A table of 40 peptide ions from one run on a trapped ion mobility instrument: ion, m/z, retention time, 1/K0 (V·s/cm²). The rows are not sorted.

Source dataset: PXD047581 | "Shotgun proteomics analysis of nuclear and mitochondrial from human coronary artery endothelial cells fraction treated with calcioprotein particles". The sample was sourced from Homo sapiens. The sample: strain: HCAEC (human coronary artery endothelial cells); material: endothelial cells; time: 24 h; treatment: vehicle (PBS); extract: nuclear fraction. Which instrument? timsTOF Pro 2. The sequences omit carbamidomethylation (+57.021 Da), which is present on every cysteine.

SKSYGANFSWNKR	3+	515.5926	12.2	0.828
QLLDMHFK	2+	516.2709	24.6	0.865
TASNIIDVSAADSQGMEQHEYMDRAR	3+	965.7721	26.2	1.097
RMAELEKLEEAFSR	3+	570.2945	33.5	0.844
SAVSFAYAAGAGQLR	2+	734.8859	29.9	1.073
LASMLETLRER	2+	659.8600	24.3	0.985
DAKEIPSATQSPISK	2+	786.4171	15.7	1.020
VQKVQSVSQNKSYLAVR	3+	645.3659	12.7	0.892
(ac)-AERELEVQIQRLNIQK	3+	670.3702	42.7	0.876
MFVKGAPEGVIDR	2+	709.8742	21.3	0.988
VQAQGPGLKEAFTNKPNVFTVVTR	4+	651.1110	33.3	0.857
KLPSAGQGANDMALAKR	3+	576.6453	12.9	0.882
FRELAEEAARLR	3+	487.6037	18.3	0.821
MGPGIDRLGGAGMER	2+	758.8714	20.0	1.031
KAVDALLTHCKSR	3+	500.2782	8.8	0.827
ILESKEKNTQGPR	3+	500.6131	7.2	0.808
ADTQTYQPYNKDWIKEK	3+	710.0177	18.1	0.930
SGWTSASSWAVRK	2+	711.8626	19.4	1.013
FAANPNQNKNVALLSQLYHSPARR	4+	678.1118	26.5	0.943
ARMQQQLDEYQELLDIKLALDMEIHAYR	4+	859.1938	48.9	1.035
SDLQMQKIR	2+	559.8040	11.1	0.886
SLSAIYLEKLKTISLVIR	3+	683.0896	45.4	0.946
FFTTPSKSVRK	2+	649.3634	9.2	0.971
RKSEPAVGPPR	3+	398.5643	7.3	0.773
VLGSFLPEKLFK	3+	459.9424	41.1	0.810
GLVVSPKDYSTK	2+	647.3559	15.2	0.974
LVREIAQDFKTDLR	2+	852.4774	25.9	1.097
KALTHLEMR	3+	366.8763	8.9	0.735
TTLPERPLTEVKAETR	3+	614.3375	17.4	0.878
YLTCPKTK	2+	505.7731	7.7	0.868
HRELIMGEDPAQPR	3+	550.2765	13.8	0.834
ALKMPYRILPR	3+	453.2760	23.4	0.821
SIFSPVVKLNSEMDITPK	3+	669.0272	41.3	0.913
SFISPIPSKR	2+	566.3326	17.8	0.878
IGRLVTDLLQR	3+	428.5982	29.3	0.735
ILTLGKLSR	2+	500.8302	19.1	0.873
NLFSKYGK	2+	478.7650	12.1	0.844
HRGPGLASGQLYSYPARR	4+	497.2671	13.5	0.836
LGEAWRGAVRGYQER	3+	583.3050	16.6	0.871
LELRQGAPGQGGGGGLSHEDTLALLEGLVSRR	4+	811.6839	43.3	1.071